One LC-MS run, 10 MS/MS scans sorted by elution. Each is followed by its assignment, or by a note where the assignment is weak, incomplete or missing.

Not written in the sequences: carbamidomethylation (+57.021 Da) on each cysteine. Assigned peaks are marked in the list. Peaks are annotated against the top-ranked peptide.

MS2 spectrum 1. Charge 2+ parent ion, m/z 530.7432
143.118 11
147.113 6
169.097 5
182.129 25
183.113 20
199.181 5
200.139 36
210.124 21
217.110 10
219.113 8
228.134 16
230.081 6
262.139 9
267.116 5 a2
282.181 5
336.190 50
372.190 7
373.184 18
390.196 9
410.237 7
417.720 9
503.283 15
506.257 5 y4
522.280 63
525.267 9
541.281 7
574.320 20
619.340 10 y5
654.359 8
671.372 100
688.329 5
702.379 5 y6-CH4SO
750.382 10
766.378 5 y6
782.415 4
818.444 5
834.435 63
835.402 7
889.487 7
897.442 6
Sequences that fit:
1) YMM[+15.9949]LETTR (65%)
2) YM[+15.9949]MLETTR (20%)
Observed mass: 1059.472 Da
Looks chimeric with: QVYPALQDK (2+), giving y1 147.113, b2 228.134, y2 262.139, y3 390.196, y4 503.283, y5 574.320, y6 671.372, y7 834.435

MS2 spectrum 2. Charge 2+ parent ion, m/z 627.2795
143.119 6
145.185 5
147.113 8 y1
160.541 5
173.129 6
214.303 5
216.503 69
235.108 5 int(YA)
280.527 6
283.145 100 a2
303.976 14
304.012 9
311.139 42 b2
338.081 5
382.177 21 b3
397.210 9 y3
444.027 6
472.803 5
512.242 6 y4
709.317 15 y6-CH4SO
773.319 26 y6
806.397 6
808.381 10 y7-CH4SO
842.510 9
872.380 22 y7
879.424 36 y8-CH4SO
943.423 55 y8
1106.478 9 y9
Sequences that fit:
1) FYAVNM[+15.9949]DYSK (99%)
Chemical formula: C57H80N12O18S
Intensity explained: 70%
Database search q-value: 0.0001
Observed mass: 1252.544 Da
Order taken from the database: N5-M6, Y8-S9

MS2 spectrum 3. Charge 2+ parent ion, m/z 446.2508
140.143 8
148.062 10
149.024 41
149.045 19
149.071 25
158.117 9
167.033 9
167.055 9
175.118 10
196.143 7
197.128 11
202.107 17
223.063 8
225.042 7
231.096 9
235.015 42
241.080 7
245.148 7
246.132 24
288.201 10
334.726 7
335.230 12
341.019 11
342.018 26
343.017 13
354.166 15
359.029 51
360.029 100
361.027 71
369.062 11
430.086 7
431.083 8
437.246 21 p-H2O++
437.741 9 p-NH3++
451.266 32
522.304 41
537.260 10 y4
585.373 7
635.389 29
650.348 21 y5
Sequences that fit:
1) QILENFK (90%)
Chemical formula: C41H66N10O12
Intensity explained: 8%
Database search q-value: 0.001
Observed mass: 890.487 Da
Order taken from the database: Q1-I2, E4-K7

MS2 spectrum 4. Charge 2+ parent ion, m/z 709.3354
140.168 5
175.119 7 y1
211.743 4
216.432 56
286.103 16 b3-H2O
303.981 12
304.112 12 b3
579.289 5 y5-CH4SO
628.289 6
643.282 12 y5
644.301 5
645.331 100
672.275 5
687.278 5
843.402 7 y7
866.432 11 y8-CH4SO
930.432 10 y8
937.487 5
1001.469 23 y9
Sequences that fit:
1) SSEIASSIASYM[+15.9949]R (99%)
Chemical formula: C58H96N16O23S
Intensity explained: 34%
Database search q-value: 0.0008
Observed mass: 1416.656 Da
Order taken from the database: S1-E3, S7-I8, A9-M12

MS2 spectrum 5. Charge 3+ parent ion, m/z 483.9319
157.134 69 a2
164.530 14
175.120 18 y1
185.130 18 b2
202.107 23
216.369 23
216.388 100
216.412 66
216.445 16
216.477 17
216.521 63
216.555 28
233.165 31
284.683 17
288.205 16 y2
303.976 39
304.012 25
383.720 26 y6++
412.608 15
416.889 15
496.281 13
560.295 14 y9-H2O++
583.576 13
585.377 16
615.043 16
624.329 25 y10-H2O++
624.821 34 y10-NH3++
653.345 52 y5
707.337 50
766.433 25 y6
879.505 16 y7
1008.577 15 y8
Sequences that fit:
1) ALQEELLNNHLR (99%)
Chemical formula: C62H104N20O20
Intensity explained: 35%
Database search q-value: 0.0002
Observed mass: 1448.774 Da
Order taken from the database: A1-L2, Q3-E4, N8-H10

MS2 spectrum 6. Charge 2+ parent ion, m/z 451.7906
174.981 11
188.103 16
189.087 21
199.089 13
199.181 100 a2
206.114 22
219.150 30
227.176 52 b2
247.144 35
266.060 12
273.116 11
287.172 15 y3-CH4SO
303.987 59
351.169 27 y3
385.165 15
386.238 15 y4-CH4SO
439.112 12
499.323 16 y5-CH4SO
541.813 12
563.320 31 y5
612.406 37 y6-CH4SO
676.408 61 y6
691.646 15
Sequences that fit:
1) ILILVM[+15.9949]GK (45%)
2) LLLIVM[+15.9949]GK (45%)
Observed mass: 901.567 Da

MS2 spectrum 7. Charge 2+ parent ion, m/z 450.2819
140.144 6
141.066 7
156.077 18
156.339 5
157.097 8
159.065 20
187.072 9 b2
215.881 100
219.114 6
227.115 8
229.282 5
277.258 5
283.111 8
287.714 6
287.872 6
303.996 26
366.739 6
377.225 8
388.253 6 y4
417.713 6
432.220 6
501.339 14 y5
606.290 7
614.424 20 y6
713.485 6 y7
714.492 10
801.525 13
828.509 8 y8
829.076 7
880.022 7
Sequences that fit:
1) ADVLLGALK (99%)
Chemical formula: C41H74N10O12
Intensity explained: 18%
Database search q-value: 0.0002
Observed mass: 898.549 Da
Order taken from the database: G6-K9

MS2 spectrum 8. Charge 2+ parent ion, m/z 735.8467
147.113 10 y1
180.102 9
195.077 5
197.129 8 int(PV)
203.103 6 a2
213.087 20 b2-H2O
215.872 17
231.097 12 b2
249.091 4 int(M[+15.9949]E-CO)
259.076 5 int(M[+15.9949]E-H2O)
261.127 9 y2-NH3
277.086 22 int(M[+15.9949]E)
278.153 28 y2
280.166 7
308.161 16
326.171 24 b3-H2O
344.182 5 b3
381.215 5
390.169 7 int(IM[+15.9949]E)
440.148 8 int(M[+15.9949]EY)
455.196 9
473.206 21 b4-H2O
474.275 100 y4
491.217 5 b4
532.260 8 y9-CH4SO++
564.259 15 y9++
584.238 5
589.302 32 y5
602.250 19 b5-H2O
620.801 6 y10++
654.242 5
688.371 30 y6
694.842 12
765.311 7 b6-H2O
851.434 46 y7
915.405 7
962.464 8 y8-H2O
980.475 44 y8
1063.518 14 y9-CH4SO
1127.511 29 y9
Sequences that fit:
1) ETIM[+15.9949]EYVDPVMK (99%)
Chemical formula: C64H103N13O22S2
Intensity explained: 85%
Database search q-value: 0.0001
Observed mass: 1469.679 Da
Order taken from the database: E1-T2, P9-V10

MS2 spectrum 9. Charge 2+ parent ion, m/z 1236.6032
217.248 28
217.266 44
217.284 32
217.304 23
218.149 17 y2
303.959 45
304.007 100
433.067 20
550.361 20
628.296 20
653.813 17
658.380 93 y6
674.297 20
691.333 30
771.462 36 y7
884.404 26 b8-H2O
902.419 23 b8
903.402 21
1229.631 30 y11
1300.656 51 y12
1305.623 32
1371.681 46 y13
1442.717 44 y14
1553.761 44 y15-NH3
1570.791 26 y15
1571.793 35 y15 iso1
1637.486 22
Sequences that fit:
1) SELDDTQIQAAADDVELPTELAK (90%)
Chemical formula: C104H170N26O43
Intensity explained: 50%
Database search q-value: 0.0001
Observed mass: 2471.192 Da
Order taken from the database: S1-I8, D13-E16, P18-L21, A22-K23

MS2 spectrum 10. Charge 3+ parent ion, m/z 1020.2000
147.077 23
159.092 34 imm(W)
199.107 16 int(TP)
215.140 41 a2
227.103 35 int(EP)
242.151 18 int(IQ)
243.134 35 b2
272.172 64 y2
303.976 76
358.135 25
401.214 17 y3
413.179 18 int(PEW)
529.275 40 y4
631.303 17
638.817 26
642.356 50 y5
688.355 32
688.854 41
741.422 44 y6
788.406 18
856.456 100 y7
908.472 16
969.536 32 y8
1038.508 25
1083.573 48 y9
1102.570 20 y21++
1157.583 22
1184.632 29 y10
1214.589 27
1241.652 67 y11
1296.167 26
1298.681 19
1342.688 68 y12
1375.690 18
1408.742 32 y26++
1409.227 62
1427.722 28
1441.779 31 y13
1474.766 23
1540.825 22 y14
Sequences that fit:
1) IEPEWSIASGHTPLVVTGTNLDVIQEPR (99%)
Chemical formula: C136H216N36O44
Intensity explained: 62%
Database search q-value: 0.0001
Observed mass: 3057.578 Da
Order taken from the database: I1-E2, P3-I7, A8-L14, P27-R28

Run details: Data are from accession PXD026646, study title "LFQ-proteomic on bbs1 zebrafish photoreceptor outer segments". Derived from Danio rerio. Sample conditions: material: photoreceptor outer segments (retina); genotype: bbs1 knockout; time: adult, 5 months; extract: sucrose gradient enriched outer segments. Cleaved with trypsin. How were the spectra acquired? On Q Exactive HF, using HCD.